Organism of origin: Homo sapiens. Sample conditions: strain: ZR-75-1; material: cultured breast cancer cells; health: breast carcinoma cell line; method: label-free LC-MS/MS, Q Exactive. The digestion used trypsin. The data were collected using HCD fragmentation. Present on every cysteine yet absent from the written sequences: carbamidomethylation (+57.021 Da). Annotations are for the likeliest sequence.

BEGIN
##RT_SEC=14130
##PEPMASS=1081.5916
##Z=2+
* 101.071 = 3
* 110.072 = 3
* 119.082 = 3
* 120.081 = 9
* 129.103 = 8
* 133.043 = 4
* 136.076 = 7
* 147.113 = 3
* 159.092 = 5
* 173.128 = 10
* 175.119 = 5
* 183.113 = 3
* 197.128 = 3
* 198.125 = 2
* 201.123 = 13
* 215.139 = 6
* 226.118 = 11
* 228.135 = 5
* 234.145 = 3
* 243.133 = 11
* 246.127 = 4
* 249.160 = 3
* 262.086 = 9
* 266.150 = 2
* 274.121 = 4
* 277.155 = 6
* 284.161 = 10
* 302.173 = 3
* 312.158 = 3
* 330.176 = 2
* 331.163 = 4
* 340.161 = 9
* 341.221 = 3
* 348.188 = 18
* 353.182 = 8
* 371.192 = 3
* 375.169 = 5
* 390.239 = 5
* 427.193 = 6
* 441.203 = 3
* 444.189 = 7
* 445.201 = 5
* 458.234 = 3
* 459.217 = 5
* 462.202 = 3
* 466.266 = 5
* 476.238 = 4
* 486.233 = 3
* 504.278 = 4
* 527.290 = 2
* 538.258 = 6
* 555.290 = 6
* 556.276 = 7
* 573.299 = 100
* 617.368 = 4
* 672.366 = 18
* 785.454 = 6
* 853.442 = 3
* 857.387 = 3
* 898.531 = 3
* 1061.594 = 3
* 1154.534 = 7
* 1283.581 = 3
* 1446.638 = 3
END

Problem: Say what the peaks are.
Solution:
147.113 y1+
234.145 y2+
348.188 y3+
573.299 y5+
672.366 y6+
785.454 y7+
898.531 y8+
1061.594 y9+
201.123 b2+
302.173 b3+
462.202 b4+
129.103 y1-H2O+
330.176 y3-H2O+
331.163 y3-NH3+
458.234 y4-H2O+
459.217 y4-NH3+
555.290 y5-H2O+
556.276 y5-NH3+
183.113 b2-H2O+
284.161 b3-H2O+
444.189 b4-H2O+
173.128 a2+
197.128 internal-VP
198.125 internal-PQ-CO
215.139 internal-IT
226.118 internal-PQ
228.135 internal-GGL
246.127 internal-CL-CO
249.160 internal-LY-CO
262.086 internal-TC
274.121 internal-CL
277.155 internal-LY
340.161 internal-PQN
341.221 internal-GGLL
375.169 internal-ITC
390.239 internal-LLY
427.193 internal-PQNS
101.071 Imm-Q
133.043 Imm-C(cam)
136.076 Imm-Y
159.092 Imm-W

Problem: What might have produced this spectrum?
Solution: SITCLWGGLLYIIVPQNSK
Posterior probability: 99%